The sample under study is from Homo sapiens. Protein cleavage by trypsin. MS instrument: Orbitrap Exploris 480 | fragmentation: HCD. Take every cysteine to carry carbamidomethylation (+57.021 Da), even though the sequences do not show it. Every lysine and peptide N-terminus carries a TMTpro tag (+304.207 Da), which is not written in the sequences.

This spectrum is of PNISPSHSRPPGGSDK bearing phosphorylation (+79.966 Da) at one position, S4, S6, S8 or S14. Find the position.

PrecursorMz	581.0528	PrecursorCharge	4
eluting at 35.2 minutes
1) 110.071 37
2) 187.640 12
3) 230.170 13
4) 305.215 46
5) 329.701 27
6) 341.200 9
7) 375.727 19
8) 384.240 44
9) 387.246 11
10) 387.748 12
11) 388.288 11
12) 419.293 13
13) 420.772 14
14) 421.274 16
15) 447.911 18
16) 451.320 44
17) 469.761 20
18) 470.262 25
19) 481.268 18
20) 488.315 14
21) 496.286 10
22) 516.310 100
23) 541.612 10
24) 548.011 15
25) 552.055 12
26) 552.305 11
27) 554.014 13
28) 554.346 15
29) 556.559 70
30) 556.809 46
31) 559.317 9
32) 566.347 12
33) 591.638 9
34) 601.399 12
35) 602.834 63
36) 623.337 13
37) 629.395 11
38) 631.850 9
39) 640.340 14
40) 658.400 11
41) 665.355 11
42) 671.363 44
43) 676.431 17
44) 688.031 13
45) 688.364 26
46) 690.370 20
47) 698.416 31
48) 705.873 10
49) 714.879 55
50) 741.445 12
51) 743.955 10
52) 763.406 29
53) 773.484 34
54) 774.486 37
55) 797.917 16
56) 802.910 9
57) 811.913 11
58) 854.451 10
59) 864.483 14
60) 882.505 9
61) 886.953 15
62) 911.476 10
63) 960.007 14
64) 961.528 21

Placement on S4 fits y11++ at 714.879 and y12++ at 763.406; placement on S6 does not. Fits S4, not S8: y9++ at 602.834, y10++ at 671.363 and y11++ at 714.879. Supporting ion data: y9++ at 602.834, y10++ at 671.363 and y11++ at 714.879. Fit: S4, not S14. The modification is placed on S4, which gives PNIS(ph)PSHSRPPGGSDK.

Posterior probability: 0.98
Fragment assignments:
imm(H): 110.07
whole tag: 305.22
y10+++: 447.91
y1: 451.32
y7++: 481.27
a2: 488.32
b2: 516.31
p-H3PO4++++: 556.56
p-H3PO4++++ isotope: 556.81
y8++: 559.32
y2: 566.35
a3: 601.40
y9++: 602.83
b3: 629.40
b9-H3PO4++: 631.85
y10++: 671.36
b4-H3PO4: 698.42
y11-H2O++: 705.87
y11++: 714.88
y12++: 763.41
y13-H3PO4++: 797.92
y14-H3PO4++: 854.45
b6-H3PO4: 882.51
b15-H3PO4++: 886.95
y15-H3PO4++: 911.48
y7: 961.53